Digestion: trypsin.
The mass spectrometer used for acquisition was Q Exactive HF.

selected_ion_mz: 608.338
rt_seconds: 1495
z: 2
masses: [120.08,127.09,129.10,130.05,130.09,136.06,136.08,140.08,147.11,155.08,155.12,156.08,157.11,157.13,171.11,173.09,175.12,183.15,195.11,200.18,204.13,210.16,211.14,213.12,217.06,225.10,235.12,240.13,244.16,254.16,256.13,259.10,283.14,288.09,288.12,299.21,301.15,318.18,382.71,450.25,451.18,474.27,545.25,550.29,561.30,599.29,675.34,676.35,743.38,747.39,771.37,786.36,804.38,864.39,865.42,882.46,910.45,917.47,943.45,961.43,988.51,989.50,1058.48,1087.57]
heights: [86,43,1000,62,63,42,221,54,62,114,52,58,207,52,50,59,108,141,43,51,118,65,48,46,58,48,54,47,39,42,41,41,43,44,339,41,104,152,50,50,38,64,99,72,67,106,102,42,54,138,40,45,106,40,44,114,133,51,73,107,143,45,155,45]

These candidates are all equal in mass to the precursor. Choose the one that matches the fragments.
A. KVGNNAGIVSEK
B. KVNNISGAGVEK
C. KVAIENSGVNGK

C
Ion types: b and y; matched: 3 for A, 3 for B and 11 for C.

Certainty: 0.99
Labelled peaks: {"y1-H2O": 129.10, "y1-NH3": 130.09, "y1": 147.11, "a2": 200.18, "y2": 204.13, "b2-H2O": 210.16, "b2-NH3": 211.14, "NSG internal": 259.10, "b3": 299.21, "y3-NH3": 301.15, "y3": 318.18, "y5": 474.27, "y6": 561.30, "y7": 675.34, "y8-H2O": 786.36, "y8": 804.38, "y9": 917.47, "y10": 988.51, "y11": 1087.57}